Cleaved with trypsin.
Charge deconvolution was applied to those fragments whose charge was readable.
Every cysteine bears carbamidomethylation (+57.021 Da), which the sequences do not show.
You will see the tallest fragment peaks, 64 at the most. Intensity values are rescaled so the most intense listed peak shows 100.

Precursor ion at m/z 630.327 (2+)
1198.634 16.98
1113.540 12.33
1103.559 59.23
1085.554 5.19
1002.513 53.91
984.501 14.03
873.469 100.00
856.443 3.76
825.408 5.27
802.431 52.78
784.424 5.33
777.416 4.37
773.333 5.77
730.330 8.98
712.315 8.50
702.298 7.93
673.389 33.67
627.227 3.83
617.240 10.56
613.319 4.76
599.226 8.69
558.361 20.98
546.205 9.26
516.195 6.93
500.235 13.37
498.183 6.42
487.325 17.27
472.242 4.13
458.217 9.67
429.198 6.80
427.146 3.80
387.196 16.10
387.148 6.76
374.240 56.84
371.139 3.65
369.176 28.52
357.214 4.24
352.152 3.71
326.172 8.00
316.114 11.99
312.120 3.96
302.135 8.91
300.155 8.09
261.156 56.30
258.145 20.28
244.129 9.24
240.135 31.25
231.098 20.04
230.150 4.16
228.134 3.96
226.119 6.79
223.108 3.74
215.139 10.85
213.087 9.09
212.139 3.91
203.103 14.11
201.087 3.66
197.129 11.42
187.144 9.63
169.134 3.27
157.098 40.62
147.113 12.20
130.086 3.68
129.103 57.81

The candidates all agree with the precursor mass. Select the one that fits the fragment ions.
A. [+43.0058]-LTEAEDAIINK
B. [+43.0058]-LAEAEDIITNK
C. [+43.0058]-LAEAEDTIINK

A, namely [+43.0058]-LTEAEDAIINK.

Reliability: very likely
Matched peaks: y8 873.47, y10 1103.56, a1 129.10, y3 374.24, y2 261.16, y9 1002.51, y7 802.43, b1 157.10, y6 673.39, b2-H2O 240.14, b3-H2O 369.18, y5 558.36, b2 258.15, internal-TE 231.10, y4 487.33, internal-TE-CO 203.10, y9-H2O 984.50, b10 1113.54, y1 147.11, internal-AED 316.11, y2-NH3 244.13, internal-TE-H2O 213.09, internal-TEA 302.14, internal-DAI 300.16, b6 702.30, internal-EDAI 429.20, b7 773.33, y7-H2O 784.42, y10-H2O 1085.55, y3-NH3 357.21, a2 230.15, internal-IN 228.13, y8-NH3 856.44, y1-NH3 130.09, internal-EA 201.09